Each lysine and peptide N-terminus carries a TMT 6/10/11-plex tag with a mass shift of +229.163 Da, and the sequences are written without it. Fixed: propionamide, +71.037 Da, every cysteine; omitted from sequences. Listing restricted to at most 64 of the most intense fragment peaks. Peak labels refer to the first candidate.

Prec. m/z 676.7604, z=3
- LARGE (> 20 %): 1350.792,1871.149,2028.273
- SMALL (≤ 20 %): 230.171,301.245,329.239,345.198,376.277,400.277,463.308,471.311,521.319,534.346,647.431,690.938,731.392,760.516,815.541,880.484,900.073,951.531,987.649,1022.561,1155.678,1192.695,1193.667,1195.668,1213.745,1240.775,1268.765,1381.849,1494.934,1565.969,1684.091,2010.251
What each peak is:
376.277	y1
463.308	y2
534.346	y3
647.431	y4
760.516	y5
987.649	y7
1213.745	y9
1684.091	y11
345.198	b1
815.541	b3
521.319	b5^2+
1155.678	b6
1268.765	b7
1381.849	b8
1494.934	b9
1565.969	b10
1240.775	a7
2028.273	prec
230.171	tag ion
Leading candidate: DLKPENLLLASK [99%]
Mods: only the fixed ones; Calculated mass: 2027.2599 Da; Observed mass: 2027.259 Da

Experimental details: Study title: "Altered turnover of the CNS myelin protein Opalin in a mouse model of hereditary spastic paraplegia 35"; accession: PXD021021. Source organism: Mus musculus. Sample details: material: brain myelin; mixed conditions: wild type and FA2H knockout at 6, 13 and 17 months. The protease used was trypsin. Run on LTQ Orbitrap Velos. Fragment m/z values are singly charged equivalents where a charge could be assigned, and as recorded otherwise.